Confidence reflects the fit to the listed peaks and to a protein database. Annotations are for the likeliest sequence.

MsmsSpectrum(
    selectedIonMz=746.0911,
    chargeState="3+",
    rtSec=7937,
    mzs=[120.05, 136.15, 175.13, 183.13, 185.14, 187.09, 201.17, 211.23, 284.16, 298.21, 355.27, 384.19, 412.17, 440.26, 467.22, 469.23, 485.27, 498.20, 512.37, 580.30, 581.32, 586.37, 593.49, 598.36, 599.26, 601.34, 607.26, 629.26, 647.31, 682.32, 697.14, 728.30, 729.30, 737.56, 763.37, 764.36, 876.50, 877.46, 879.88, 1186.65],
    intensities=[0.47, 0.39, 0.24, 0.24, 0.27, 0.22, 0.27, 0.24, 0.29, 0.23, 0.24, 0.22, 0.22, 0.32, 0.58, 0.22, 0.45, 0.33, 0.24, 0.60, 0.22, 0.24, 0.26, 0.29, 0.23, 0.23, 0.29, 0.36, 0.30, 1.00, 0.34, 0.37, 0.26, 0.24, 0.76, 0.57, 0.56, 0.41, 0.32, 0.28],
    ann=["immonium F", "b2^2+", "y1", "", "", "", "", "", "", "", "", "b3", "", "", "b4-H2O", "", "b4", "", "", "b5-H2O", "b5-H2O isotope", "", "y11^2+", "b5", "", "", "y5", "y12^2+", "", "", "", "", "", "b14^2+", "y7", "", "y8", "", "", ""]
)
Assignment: [Acetyl]-IDLTIVGPEAPLVIGVVDAFR
Confidence: 0.90
Other possibilities: none close
Mass error: +0.0 ppm
Intensity explained: 43%
Backbone bonds with an ion: 10 of 20
Order not shown by the fragments: I1-D2, V6-E9, P11-V13, G15-V16, V17-F20

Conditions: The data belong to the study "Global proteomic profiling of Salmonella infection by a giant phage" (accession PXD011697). Digestion of the proteins employed trypsin. MS/MS acquired on Orbitrap Fusion Lumos. Expect fragment mass errors of up to 0.5 m/z.